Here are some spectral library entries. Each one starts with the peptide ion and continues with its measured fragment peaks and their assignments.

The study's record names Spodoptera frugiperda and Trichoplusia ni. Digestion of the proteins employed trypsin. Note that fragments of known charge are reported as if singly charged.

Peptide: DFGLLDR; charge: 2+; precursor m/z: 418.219
112.087 2 Imm-R-NH3
115.087 1
116.071 2
120.081 40 Imm-F
130.065 5
143.118 5 internal GL-CO
147.113 2
158.056 1
158.092 4 y(1)-NH3
171.113 4 internal GL
172.076 4
175.087 17
175.119 38 y(1)
190.086 6
199.181 1
201.123 11 internal LD-CO
215.082 1
217.097 9
218.081 3
229.118 3 internal LD
235.108 100 a(2)
245.092 2 b(2)-H2O
255.109 1
263.103 16 b(2)
273.119 8 y(2)-NH3
284.196 2 internal GLL
290.146 6 y(2)
320.124 9 b(3)
362.171 2
386.203 6 y(3)-NH3
403.230 21 y(3)
516.314 10 y(4)
538.297 2
556.310 3 y(5)-NH3
573.335 82 y(5)
607.344 2
730.389 4
800.397 1
Chance of being right: 98%

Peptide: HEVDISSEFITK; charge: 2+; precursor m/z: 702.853
110.072 100 Imm-H
120.081 44 Imm-F
129.103 27 y(1)-H2O
130.087 19 y(1)-NH3
136.076 49
138.066 4
147.113 33 y(1)
173.129 12 internal IS-CO
175.119 5
194.093 5
201.124 12 internal IS
203.066 4
207.113 50
214.119 5
215.139 6 internal IT
221.104 10
223.108 4
230.150 10 y(2)-H2O
233.132 4
235.108 13
239.114 31 a(2)
246.182 11
248.161 39 y(2)
249.098 20 b(2)-H2O
251.104 5
267.109 69 b(2)
329.152 5
348.166 19 b(3)-H2O
361.206 4
361.245 8 y(3)
398.169 5
420.246 4
451.181 4 internal SSEF
476.235 6
481.205 16 b(4)
508.313 10 y(4)
533.330 5
566.293 5 a(5)
594.288 11 b(5)
648.357 5
663.313 4 b(6)-H2O
679.293 4
681.321 4 b(6)
731.344 11
750.345 6 b(7)-H2O
761.447 5
811.421 8 y(7)
858.420 5
861.367 4
879.385 9 b(8)-H2O
889.504 7
897.395 23 b(8)
922.415 4
924.507 7 y(8)
945.454 9
1009.451 7
1016.467 5 a(9)
1039.532 9 y(9)
1044.463 19 b(9)
1108.514 5
1138.599 15 y(10)
1157.558 4 b(10)
1267.641 8 y(11)
1404.695 13 precursor
Chance of being right: 99%

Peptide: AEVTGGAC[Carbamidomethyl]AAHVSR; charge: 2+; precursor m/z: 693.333
129.102 60
130.086 13
141.102 5
147.113 28
155.081 7
157.061 5
169.097 9
169.134 10
173.092 35 a(2)
173.128 8
174.086 6
175.119 9 y(1)
183.113 13
185.092 6
197.129 15
201.087 92 b(2)
201.123 34
202.081 12
216.098 7 internal TGG
218.150 15
228.171 6
229.118 35
230.077 11
262.151 19 y(2)
284.160 17
285.119 4
287.135 5 internal TGGA
297.192 9
299.099 5
300.156 13 b(3)
312.154 6
315.203 100
317.109 4
318.129 5
325.223 40
343.161 13
361.219 12 y(3)
385.166 4
412.256 13
413.203 5
425.287 5
430.192 5
443.298 24
493.313 4
498.279 17 y(4)
569.314 19 y(5)
639.420 29
640.350 16 y(6)
726.450 35
800.384 36 y(7)
825.364 4
837.483 7
855.494 21
871.418 11 y(8)
871.424 4
928.440 31 y(9)
956.542 25
985.463 72 y(10)
1043.578 17
1068.494 5 y(11)-H2O
1086.511 76 y(11)
1157.617 13
1185.580 15 y(12)
1272.644 9
Chance of being right: 99%